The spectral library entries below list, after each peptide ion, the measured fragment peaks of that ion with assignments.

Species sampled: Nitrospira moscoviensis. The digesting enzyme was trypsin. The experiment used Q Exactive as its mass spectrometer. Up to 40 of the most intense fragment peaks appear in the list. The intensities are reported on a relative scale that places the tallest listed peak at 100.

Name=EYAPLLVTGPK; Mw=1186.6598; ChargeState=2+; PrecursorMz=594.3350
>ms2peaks
x 84.08; intensity 15; annotation imm. K-NH3
x 86.10; intensity 47; annotation imm. L/I
x 91.06; intensity 18
x 102.05; intensity 13; annotation a1
x 120.08; intensity 13
x 129.10; intensity 22; annotation y1-H2O
x 136.08; intensity 33; annotation imm. Y
x 147.11; intensity 11; annotation y1
x 159.08; intensity 24; annotation internal TG
x 166.09; intensity 32
x 171.11; intensity 18
x 183.15; intensity 49; annotation internal PL-CO
x 201.12; intensity 20; annotation internal VT
x 211.14; intensity 34; annotation internal PL
x 223.11; intensity 20
x 239.09; intensity 13
x 240.13; intensity 12; annotation internal VTG-H2O
x 244.16; intensity 17; annotation y2
x 247.11; intensity 39
x 258.14; intensity 17; annotation internal VTG
x 265.12; intensity 100; annotation a2
x 270.18; intensity 15
x 275.10; intensity 26; annotation b2-H2O
x 285.01; intensity 21
x 286.01; intensity 12
x 293.11; intensity 34; annotation b2
x 301.19; intensity 30; annotation y3
x 324.15; intensity 33
x 324.23; intensity 18; annotation internal PLL
x 353.22; intensity 11
x 355.07; intensity 26
x 356.07; intensity 26
x 371.23; intensity 13; annotation internal LVTG
x 402.23; intensity 42; annotation y4
x 412.76; intensity 46; annotation y8 2+
x 501.30; intensity 31; annotation y5
x 614.38; intensity 56; annotation y6
x 727.47; intensity 33; annotation y7
x 824.52; intensity 66; annotation y8
x 895.55; intensity 22; annotation y9
//
Assignment confidence: 99%

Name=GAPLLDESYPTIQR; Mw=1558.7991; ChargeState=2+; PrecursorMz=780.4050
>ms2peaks
x 115.09; intensity 8
x 129.10; intensity 6
x 136.08; intensity 10; annotation imm. Y
x 143.12; intensity 5
x 175.12; intensity 22; annotation y1
x 183.15; intensity 100; annotation internal PL-CO
x 197.13; intensity 4
x 199.18; intensity 5
x 211.14; intensity 88; annotation internal PL
x 226.12; intensity 47; annotation b3
x 228.17; intensity 9
x 261.09; intensity 5
x 275.21; intensity 7
x 289.08; intensity 6
x 294.18; intensity 5
x 303.18; intensity 12; annotation y2
x 311.21; intensity 20; annotation a4
x 324.23; intensity 17; annotation internal PLL
x 339.20; intensity 20; annotation b4
x 341.18; intensity 5
x 385.12; intensity 5
x 403.13; intensity 5
x 424.29; intensity 13
x 439.25; intensity 36; annotation internal PLLD
x 487.28; intensity 16
x 568.30; intensity 6; annotation internal PLLDE
x 597.34; intensity 11; annotation y5-NH3
x 614.36; intensity 68; annotation y5
x 673.35; intensity 5
x 716.37; intensity 5; annotation y12 2+
x 777.42; intensity 30; annotation y6
x 864.45; intensity 50; annotation y7
x 975.49; intensity 7; annotation y8-H2O
x 993.49; intensity 43; annotation y8
x 996.57; intensity 15
x 1090.51; intensity 5; annotation y9-H2O
x 1091.50; intensity 6; annotation y9-NH3
x 1108.52; intensity 86; annotation y9
x 1221.61; intensity 57; annotation y10
x 1334.68; intensity 13; annotation y11
//
Assignment confidence: 99%

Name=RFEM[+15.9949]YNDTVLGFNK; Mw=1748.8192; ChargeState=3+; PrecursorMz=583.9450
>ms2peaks
x 128.07; intensity 72
x 129.10; intensity 100; annotation y1-H2O
x 130.06; intensity 18
x 130.09; intensity 14; annotation y1-NH3
x 136.08; intensity 98; annotation imm. Y
x 143.12; intensity 17
x 147.11; intensity 27; annotation y1
x 170.06; intensity 18
x 171.11; intensity 16
x 173.13; intensity 20
x 175.12; intensity 41
x 175.16; intensity 11
x 187.07; intensity 11
x 201.12; intensity 16
x 205.10; intensity 12
x 209.07; intensity 12
x 213.09; intensity 13
x 215.14; intensity 22
x 226.12; intensity 25
x 229.12; intensity 11
x 230.08; intensity 11
x 243.13; intensity 13
x 244.13; intensity 20; annotation y2-NH3
x 256.16; intensity 13
x 261.15; intensity 22; annotation y2
x 304.17; intensity 18; annotation b2
x 398.17; intensity 12
x 433.22; intensity 27; annotation b3
x 465.24; intensity 44; annotation y4
x 475.17; intensity 12
x 529.20; intensity 17
x 547.21; intensity 10
x 578.33; intensity 32; annotation y5
x 580.25; intensity 59; annotation b4
x 592.29; intensity 24
x 691.86; intensity 15
x 715.32; intensity 14; annotation y12-NH3 2+
x 844.93; intensity 11
x 921.20; intensity 11
x 1282.58; intensity 12
//
Assignment confidence: 99%

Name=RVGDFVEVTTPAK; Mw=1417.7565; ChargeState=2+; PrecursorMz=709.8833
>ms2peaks
x 102.06; intensity 8; annotation imm. E
x 129.10; intensity 39; annotation y1-H2O
x 130.09; intensity 27; annotation y1-NH3
x 141.10; intensity 15; annotation internal PA-CO
x 147.11; intensity 64; annotation y1
x 169.10; intensity 19; annotation internal PA
x 183.11; intensity 6
x 185.09; intensity 7
x 187.11; intensity 6
x 200.14; intensity 9; annotation y2-H2O
x 218.15; intensity 26; annotation y2
x 244.16; intensity 7
x 297.19; intensity 7; annotation y3-H2O
x 315.20; intensity 100; annotation y3
x 402.20; intensity 10; annotation b7 2+
x 416.25; intensity 11; annotation y4
x 428.22; intensity 31; annotation b4
x 451.74; intensity 5; annotation b8 2+
x 452.25; intensity 6
x 493.26; intensity 11; annotation b9-H2O 2+
x 543.78; intensity 8; annotation b10-H2O 2+
x 575.29; intensity 6; annotation b5
x 674.35; intensity 10; annotation b6
x 688.37; intensity 6
x 700.87; intensity 7
x 775.40; intensity 6; annotation a7
x 803.40; intensity 43; annotation b7
x 874.47; intensity 7
x 902.46; intensity 14; annotation b8
x 959.49; intensity 5
x 975.51; intensity 6
x 985.50; intensity 9; annotation b9-H2O
x 1003.50; intensity 15
x 1042.51; intensity 9
x 1060.54; intensity 22
x 1076.56; intensity 34
x 1078.58; intensity 6
x 1086.54; intensity 14
x 1104.56; intensity 25; annotation b10
x 1272.63; intensity 6
//
Assignment confidence: 99%

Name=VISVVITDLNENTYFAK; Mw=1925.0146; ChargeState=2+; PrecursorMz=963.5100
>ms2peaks
x 147.11; intensity 10; annotation y1
x 159.11; intensity 19; annotation internal SV-CO
x 171.15; intensity 6; annotation internal VV-CO
x 185.16; intensity 65; annotation a2
x 187.11; intensity 27; annotation internal SV
x 199.14; intensity 10; annotation internal VV
x 201.12; intensity 10; annotation y2-NH3
x 213.16; intensity 57; annotation b2
x 215.14; intensity 6; annotation internal IT
x 218.15; intensity 15; annotation y2
x 244.09; intensity 6; annotation internal NE
x 268.16; intensity 9; annotation internal SVV-H2O
x 282.18; intensity 100; annotation b3-H2O
x 286.17; intensity 38; annotation internal SVV
x 300.19; intensity 47; annotation b3
x 312.23; intensity 7; annotation internal VVI
x 353.25; intensity 13
x 365.22; intensity 22; annotation y3
x 367.23; intensity 7
x 371.26; intensity 16; annotation a4
x 380.14; intensity 6
x 381.25; intensity 72; annotation b4-H2O
x 385.24; intensity 19
x 399.26; intensity 44; annotation b4
x 470.33; intensity 7; annotation a5
x 480.32; intensity 13; annotation b5-H2O
x 494.33; intensity 8
x 498.33; intensity 16; annotation b5
x 528.28; intensity 19; annotation y4
x 629.33; intensity 13; annotation y5
x 743.37; intensity 16; annotation y6
x 872.41; intensity 10; annotation y7
x 906.44; intensity 14
x 986.45; intensity 16; annotation y8
x 1099.54; intensity 17; annotation y9
x 1205.61; intensity 6
x 1214.56; intensity 17; annotation y10
x 1315.61; intensity 36; annotation y11
x 1428.70; intensity 29; annotation y12
x 1527.76; intensity 15; annotation y13
//
Assignment confidence: 99%